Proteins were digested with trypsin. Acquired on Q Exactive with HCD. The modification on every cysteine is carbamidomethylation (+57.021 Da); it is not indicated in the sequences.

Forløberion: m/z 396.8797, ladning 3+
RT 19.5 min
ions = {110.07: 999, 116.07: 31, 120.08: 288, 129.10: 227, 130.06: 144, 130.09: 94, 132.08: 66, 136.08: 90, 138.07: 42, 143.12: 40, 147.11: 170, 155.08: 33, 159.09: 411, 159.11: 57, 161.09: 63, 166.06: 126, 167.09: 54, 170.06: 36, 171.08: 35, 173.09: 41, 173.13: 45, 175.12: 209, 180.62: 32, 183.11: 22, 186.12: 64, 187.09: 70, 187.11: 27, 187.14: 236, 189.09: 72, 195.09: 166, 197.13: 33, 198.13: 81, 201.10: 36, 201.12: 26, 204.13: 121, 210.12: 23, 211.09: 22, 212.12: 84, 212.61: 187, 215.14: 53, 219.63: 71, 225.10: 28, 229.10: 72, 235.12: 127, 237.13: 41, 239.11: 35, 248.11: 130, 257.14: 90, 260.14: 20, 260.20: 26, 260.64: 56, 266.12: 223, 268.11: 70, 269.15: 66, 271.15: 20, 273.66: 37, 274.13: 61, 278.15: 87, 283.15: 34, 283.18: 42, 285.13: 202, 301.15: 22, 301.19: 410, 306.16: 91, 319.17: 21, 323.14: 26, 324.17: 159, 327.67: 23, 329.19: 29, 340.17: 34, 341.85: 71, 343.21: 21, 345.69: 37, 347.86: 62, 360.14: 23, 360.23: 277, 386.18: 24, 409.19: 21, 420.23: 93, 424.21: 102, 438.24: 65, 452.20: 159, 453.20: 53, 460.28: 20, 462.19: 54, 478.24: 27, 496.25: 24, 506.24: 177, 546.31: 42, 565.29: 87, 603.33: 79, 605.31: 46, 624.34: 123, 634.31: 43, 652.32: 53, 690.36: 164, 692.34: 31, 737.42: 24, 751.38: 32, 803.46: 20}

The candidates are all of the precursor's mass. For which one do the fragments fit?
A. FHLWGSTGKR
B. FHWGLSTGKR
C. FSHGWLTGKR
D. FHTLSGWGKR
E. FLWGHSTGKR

FHTLSGWGKR (D). Ion matches (b and y): 4 for A, 4 for B, 3 for C, 11 for D and 3 for E.

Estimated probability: 99%
Fragment matches:
175.12 → y1
360.23 → y3
180.62 → y3^2
546.31 → y4
273.66 → y4^2
603.33 → y5
690.36 → y6
345.69 → y6^2
803.46 → y7
347.86 → y9^3
285.13 → b2
386.18 → b3
343.21 → y3-NH3
257.14 → a2
110.07 → imm. H
120.08 → imm. F
159.09 → imm. W